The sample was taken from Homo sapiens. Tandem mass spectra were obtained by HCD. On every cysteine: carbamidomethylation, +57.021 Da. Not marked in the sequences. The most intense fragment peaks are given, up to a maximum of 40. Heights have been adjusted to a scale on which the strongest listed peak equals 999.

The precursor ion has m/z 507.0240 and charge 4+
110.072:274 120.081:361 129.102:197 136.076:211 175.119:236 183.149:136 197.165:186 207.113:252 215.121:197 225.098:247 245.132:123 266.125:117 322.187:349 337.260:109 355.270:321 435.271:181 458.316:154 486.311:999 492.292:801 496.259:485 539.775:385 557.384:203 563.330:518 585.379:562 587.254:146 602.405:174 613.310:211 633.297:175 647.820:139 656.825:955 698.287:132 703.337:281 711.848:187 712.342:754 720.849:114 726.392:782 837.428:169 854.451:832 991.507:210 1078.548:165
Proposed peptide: KILMVQSFSHQYAGIFR
Confidence in the match: firm, 99%
PTMs: none; Elemental formula: C94H145N25O23S; Calculated mass: 2024.0666 Da; Mass error: +0.2 ppm; Protein match: Calpain-13 (CAPN13, Q6MZZ7); Residues: 111-127; Taxon: Homo sapiens; Order not shown by the fragments: K1-L3
Peaks accounted for:
  175.12 y1
  322.19 y2
  435.27 y3
  492.29 y4
  563.33 y5
  726.39 y6
  854.45 y7
  991.51 y8
  496.26 y8++
  1078.55 y9
  539.78 y9++
  613.31 y10++
  656.83 y11++
  720.85 y12++
  355.27 b3
  486.31 b4
  585.38 b5
  837.43 y7-NH3
  647.82 y11-H2O++
  711.85 y12-H2O++
  712.34 y12-NH3++
  337.26 b3-H2O
  458.32 a4
  557.38 a5
  225.10 int. SH
  245.13 int. LM
  266.13 int. HQ
  110.07 immonium H
  120.08 immonium F
  136.08 immonium Y